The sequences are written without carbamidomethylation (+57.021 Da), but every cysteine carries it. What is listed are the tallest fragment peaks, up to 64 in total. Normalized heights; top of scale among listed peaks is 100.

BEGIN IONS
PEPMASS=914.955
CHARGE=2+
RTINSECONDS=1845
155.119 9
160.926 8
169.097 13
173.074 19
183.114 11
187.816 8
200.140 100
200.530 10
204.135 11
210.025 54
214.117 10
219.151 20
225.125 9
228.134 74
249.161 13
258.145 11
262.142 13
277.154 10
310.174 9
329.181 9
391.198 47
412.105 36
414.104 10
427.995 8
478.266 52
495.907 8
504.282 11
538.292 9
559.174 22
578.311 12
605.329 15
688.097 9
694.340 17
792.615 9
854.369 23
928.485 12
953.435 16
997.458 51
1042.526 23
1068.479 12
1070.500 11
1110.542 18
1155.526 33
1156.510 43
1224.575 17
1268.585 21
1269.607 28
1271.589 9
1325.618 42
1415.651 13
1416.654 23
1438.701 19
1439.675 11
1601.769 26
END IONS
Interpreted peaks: 262.142 = y2 +DK, 538.292 = y4 +YI, 997.458 = y8, 1110.542 = y9 +I, 1224.575 = y10 +N, 1325.618 = y11 +T, 1438.701 = y12 +L, 1601.769 = y13 +Y, 228.134 = b2 +NI, 391.198 = b3 +Y, 504.282 = b4 +L, 605.329 = b5 +T, 200.140 = a2, 329.181 = internal LTN
Candidates:
1) NIYLTNISNEEYIDK | 0.99
Elemental formula: C81H125N19O29
Share of listed intensity explained: 40%
Backbone bonds with an ion: 8 of 14
Order not shown by the fragments: N1-I2, S8-E11, Y12-I13, D14-K15

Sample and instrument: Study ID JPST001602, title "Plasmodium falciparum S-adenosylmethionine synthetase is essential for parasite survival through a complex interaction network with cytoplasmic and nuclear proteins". The sample: organism: Plasmodium falciparum; strain: NF54; extract: streptavidin pull-down of biotinylated proteins; method: nanoLC-MS/MS Orbitrap Exploris 480 DDA positive mode. Proteolytic enzyme: trypsin. Fragmentation was carried out by HCD.